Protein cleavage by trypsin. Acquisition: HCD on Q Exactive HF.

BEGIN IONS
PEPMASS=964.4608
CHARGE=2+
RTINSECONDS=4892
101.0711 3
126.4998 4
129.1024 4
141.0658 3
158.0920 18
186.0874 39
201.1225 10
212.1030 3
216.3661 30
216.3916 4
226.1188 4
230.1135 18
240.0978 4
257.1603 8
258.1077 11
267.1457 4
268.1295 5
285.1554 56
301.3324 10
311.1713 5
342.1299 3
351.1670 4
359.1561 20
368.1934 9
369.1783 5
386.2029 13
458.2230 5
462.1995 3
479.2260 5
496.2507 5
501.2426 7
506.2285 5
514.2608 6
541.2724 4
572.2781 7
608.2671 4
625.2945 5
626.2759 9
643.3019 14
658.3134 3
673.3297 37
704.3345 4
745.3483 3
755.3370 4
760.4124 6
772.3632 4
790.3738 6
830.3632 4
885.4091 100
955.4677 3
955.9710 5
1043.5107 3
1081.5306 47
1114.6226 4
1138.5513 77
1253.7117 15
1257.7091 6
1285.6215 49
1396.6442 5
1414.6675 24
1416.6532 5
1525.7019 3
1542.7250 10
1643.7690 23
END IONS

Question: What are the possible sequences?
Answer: NAVTQEFGPVPDTARYY, 0.99

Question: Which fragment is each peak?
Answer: 885.4091: y7, 1138.5513: y10, 285.1554: b3, 1285.6215: y11, 1081.5306: y9, 186.0874: b2, 673.3297: y5, 1414.6675: y12, 1643.7690: y14, 359.1561: int TQE, 158.0920: a2, 230.1135: int TQ, 643.3019: b6, 386.2029: b4, 258.1077: int QE, 1542.7250: y13, 201.1225: int VT, 368.1934: b4-18, 626.2759: b6-17, 257.1603: a3, 572.2781: y4, 501.2426: y3, 790.3738: b7, 514.2608: b5, 369.1783: b4-17, 268.1295: b3-17, 625.2945: b6-18, 458.2230: int VTQE, 1396.6442: y12-18, 496.2507: b5-18, 704.3345: int PDTARY, 240.0978: int QE-18, 772.3632: b7-18, 830.3632: b8-17, 267.1457: b3-18, 541.2724: y9(2+), 212.1030: int TQ-18, 1525.7019: y13-17, 462.1995: int QEFG, 101.0711: imm(Q), 1043.5107: b10